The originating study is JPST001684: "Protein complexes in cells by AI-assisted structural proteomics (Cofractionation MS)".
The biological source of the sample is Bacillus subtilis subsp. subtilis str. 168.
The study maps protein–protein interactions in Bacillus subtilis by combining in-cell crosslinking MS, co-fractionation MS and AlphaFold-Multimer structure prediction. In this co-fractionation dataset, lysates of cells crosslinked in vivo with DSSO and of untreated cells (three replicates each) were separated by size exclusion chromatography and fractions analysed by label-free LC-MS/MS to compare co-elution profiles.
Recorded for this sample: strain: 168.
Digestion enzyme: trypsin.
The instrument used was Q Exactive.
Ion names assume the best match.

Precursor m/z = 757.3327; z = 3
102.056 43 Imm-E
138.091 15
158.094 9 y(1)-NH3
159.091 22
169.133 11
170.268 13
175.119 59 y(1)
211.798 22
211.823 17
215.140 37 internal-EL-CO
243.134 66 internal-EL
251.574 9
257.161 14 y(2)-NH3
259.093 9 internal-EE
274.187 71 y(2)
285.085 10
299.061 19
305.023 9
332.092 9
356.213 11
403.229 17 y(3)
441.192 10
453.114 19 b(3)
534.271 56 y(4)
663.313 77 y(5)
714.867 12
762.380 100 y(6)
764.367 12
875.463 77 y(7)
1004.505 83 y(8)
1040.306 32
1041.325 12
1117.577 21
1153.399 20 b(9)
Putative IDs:
  C[+71.0371]DM[+31.9898]VDDEELLELVEMEVR - weak
Observed mass: 2268.976 Da